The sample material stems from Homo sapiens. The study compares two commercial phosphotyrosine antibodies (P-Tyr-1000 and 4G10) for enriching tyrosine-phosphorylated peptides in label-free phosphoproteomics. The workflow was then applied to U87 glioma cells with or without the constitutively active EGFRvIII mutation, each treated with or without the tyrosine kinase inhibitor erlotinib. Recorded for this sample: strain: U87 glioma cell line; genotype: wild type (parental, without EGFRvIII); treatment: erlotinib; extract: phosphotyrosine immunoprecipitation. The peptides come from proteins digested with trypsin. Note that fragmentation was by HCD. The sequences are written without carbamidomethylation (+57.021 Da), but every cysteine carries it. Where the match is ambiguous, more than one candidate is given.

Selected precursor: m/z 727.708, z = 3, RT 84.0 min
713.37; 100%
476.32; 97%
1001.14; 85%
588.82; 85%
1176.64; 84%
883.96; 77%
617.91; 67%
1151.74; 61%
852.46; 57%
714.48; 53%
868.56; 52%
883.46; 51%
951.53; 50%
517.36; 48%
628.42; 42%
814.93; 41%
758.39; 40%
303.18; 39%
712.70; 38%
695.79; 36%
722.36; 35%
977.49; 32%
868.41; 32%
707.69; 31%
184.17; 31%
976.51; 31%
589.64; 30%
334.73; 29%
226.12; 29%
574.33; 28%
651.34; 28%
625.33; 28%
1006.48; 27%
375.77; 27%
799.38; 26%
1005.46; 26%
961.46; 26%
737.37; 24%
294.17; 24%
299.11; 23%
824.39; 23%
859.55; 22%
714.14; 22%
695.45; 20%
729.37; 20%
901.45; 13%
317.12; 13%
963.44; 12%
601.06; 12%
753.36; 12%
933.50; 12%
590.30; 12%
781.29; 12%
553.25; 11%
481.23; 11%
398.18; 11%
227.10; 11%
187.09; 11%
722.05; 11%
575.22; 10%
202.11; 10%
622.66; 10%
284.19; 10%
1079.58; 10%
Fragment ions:
y5 625.33
y7 +NI 852.46
y8 +V 951.53
y9 +Q 1079.58
y10 +P 1176.64
y10++ 588.82
y13++ +AMH 758.39
y14++ +I 814.93
y15++ +H 883.46
y17++ +SV 976.51
y17+++ 651.34
b2 +(carb)-WS 317.12
b4 +VH 553.25
b6 +IA 737.37
b7 +M 868.41
b8 +H 1005.46
b12++ 722.36
b2-H2O 299.11
b3-H2O 398.18
y15++ M+1 883.96
Sequences that fit:
1. (carb)-WSVHIAMHPQVNIYSVTR	99%
Chemical formula: C98H149N29O26S
Matched intensity: 36%
Measured neutral mass: 2180.102 Da
Residues whose order the peaks leave open: Y14-R18